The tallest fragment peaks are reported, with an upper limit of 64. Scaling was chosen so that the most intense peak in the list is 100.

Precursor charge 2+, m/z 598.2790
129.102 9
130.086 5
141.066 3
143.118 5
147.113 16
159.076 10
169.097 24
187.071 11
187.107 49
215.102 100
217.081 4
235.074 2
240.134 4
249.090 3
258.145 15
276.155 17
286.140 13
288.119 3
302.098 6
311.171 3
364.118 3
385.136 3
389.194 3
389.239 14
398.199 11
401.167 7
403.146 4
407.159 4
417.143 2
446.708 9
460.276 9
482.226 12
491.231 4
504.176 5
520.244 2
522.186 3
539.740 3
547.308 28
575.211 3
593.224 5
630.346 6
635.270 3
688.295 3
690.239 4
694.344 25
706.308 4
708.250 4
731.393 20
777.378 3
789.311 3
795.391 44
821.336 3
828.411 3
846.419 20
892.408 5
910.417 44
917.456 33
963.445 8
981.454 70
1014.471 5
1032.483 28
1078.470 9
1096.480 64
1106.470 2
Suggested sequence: VDADTM[+15.9949]SAIEK (secure)
Chemical formula: C48H82N12O21S; Calculated mass: 1194.5438 Da; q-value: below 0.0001; Order taken from the database: none
Marked peaks:
129.102 9 y1-18
130.086 5 y1-17
141.066 3 internal-SA-18
143.118 5 ?
147.113 16 y1
159.076 10 internal-SA
169.097 24 ?
187.071 11 internal-DA
187.107 49 a2
215.102 100 b2
217.081 4 internal-DT
235.074 2 internal-M[+15.9949]S
240.134 4 ?
249.090 3 internal-TM[+15.9949]
258.145 15 a3
276.155 17 y2
286.140 13 b3
288.119 3 internal-ADT
302.098 6 internal-DAD
311.171 3 ?
364.118 3 internal-DTM[+15.9949]
385.136 3 ?
389.194 3 y7-18(2+)
389.239 14 y3
398.199 11 y7(2+)
401.167 7 b4
403.146 4 internal-DADT
407.159 4 internal-TM[+15.9949]SA
417.143 2 ?
446.708 9 y8-18(2+)
460.276 9 y4
482.226 12 y9-18(2+)
491.231 4 y9(2+)
504.176 5 ?
520.244 2 ?
522.186 3 ?
539.740 3 y10-18(2+)
547.308 28 y5
575.211 3 ?
593.224 5 ?
630.346 6 y6-64
635.270 3 ?
688.295 3 ?
690.239 4 ?
694.344 25 y6
706.308 4 ?
708.250 4 ?
731.393 20 y7-64
777.378 3 y7-18
789.311 3 b8-18
795.391 44 y7
821.336 3 ?
828.411 3 ?
846.419 20 y8-64
892.408 5 y8-18
910.417 44 y8
917.456 33 y9-64
963.445 8 y9-18
981.454 70 y9
1014.471 5 ?
1032.483 28 y10-64
1078.470 9 y10-18
1096.480 64 y10
1106.470 2 ?

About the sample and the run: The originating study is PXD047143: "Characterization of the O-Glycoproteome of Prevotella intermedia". Origin (species): Prevotella intermedia ATCC 25611 = DSM 20706. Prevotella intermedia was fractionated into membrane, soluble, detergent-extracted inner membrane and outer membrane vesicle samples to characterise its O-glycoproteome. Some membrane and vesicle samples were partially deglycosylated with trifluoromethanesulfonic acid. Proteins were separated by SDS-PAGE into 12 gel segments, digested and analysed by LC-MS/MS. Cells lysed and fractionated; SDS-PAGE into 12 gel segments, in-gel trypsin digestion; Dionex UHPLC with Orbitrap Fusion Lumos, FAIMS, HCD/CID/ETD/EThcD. Sample conditions: strain: ATCC 25611. Cleavage enzyme: trypsin. Spectra from Orbitrap Fusion Lumos.